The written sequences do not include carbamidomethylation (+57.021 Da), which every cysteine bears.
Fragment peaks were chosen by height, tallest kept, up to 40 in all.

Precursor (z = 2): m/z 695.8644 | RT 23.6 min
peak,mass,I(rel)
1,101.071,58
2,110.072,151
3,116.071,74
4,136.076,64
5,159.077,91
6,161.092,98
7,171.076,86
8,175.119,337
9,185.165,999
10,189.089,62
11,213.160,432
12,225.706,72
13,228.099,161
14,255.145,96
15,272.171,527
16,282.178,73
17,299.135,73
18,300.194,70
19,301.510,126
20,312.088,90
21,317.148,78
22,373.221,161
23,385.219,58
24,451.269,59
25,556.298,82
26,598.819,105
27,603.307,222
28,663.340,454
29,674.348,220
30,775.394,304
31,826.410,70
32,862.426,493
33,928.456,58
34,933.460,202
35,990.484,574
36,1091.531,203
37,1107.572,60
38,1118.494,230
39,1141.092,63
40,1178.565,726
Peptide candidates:
#1 LVSTGASTATETPR - 0.99
Mods: none; Molecular formula: C57H99N17O23; Precursor mass error: +3.1 ppm; Share of listed intensity explained: 74%; Backbone bonds with an ion: 11 of 13
Peak identities: 175.119 (y1), 272.171 (y2), 373.221 (y3), 603.307 (y5), 674.348 (y6), 775.394 (y7), 862.426 (y8), 933.460 (y9), 990.484 (y10), 1091.531 (y11), 1178.565 (y12), 213.160 (b2), 300.194 (b3), 255.145 (y2-NH3), 282.178 (b3-H2O), 185.165 (a2), 159.077 (int(TG)), 161.092 (int(ST-CO)), 171.076 (int(ST-H2O)), 189.089 (int(ST)), 317.148 (int(STGA))

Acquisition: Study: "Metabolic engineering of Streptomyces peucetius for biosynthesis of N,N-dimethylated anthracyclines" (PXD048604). The sample comes from Streptomyces peucetius subsp. caesius. The proteins underwent trypsin digestion. Fragment spectra were generated by HCD and measured on Q Exactive HF.